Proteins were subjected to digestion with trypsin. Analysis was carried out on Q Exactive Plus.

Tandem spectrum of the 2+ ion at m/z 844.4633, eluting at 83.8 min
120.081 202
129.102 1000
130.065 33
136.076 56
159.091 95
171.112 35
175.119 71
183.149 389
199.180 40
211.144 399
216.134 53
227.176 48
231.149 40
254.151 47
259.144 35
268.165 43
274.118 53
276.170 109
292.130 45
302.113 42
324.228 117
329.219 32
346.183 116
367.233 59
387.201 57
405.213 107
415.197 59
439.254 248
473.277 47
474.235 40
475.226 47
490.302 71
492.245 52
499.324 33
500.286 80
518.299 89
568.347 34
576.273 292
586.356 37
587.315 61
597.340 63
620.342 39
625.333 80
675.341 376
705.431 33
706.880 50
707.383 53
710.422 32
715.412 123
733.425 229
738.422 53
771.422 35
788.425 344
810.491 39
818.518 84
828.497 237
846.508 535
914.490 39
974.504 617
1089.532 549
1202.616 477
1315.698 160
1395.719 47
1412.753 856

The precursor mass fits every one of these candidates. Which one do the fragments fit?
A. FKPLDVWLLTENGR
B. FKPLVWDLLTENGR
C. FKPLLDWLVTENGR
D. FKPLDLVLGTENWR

FKPLLDWLVTENGR, labeled C.

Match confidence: very high
Marked peaks: 120.081: imm. F; 159.091: imm. W; 175.119: y1; 183.149: int PL-CO; 199.180: int LL-CO; 211.144: int PL; 227.176: int LL; 259.144: b2-NH3; 274.118: int DW-CO; 276.170: b2; 302.113: int DW; 324.228: int PLL; 346.183: y3; 415.197: int LDW; 439.254: int PLLD; 475.226: y4; 500.286: int WLVT; 576.273: y5; 625.333: int PLLDW; 675.341: y6; 706.880: y12++; 707.383: y12++ 13C; 738.422: int PLLDWL; 788.425: y7; 974.504: y8; 1089.532: y9; 1202.616: y10; 1315.698: y11; 1395.719: y12-NH3; 1412.753: y12